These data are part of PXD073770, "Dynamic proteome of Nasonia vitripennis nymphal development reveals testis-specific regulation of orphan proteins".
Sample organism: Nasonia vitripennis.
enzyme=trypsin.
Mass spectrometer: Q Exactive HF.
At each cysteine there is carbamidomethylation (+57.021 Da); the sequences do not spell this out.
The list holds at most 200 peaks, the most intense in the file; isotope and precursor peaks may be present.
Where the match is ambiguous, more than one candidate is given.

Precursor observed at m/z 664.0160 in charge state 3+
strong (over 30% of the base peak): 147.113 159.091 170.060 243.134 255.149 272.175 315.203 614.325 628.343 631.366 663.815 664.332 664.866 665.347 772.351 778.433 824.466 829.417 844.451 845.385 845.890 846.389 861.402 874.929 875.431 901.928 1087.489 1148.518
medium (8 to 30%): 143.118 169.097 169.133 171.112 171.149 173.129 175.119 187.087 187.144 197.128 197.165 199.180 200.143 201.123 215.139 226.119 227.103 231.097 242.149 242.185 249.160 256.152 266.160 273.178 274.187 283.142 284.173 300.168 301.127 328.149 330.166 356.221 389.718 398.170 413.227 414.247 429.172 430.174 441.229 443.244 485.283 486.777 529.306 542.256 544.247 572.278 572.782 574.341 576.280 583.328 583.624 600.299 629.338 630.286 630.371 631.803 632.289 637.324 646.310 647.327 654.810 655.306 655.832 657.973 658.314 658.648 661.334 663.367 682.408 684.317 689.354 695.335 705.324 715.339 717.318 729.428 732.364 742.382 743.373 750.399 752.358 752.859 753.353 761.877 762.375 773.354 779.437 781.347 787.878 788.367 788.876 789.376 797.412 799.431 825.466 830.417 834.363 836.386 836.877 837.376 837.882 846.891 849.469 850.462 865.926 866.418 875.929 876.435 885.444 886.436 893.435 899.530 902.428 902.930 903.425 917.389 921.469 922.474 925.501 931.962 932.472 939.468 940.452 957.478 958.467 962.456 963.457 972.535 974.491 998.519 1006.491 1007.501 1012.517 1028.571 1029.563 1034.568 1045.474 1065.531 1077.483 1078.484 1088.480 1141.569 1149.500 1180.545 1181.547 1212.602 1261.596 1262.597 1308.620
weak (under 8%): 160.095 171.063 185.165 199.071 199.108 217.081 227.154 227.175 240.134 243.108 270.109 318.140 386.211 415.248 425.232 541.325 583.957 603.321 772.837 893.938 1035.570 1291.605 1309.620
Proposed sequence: KLPETIQDSEAFGMKPAK (firm)
Precursor error: +1.0 ppm
Intensity explained: 21%
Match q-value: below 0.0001
Protein match: Major facilitator superfamily (MFS) profile domain-containing protein (100124063, A0A7M7HA26)
Residues: 517-534
Protein's organism: Nasonia vitripennis
Observed mass: 1989.026 Da
Order not shown by the fragments: K1-L2, P3-E4, T5-I6, M14-K15, P16-A17
Assignments: 874.93 [y16^2+] | 875.43 [y16^2+ 13C] | 631.37 [y6] | 315.20 [y3] | 829.42 [b15-H2O^2+] | 778.43 [y7] | 614.33 [y6-NH3] | 147.11 [y1] | 875.93 [y16^2+ 13C2] | 242.19 [b2] | 849.47 [y8] | 583.62 [y16^3+] | 201.12 [y2-NH3] | 328.15 [PET internal] | 779.44 [y7 13C] | 1180.55 [y11] | 654.81 [y12^2+] | 389.72 [y7^2+] | 925.50 [b8] | 655.31 [y12^2+ 13C] | 684.32 [PETIQD internal] | 1308.62 [y12] | 876.44 [y16^2+ 13C3] | 1181.55 [y11 13C] | 1065.53 [y10] | 646.31 [y12-NH3^2+] | 1012.52 [b9] | 682.41 [b6] | 1141.57 [b10] | 761.88 [y14^2+] | 762.38 [y14^2+ 13C] | 866.42 [y16-NH3^2+] | 1212.60 [b11] | 574.34 [y5] | 865.93 [y16-H2O^2+] | 583.96 [y16^3+ 13C] | 1309.62 [y12 13C] | 425.23 [y8^2+] | 1291.61 [y12-NH3]
Likely interfering peptide: VEHTGLLNGLQSQEAPAAR, 3+, precursor 664.35. Ions: 175.12 [y1] | 414.25 [y4] | 485.28 [y5] | 742.38 [y7] | 957.48 [y9] | 1034.57 [b10]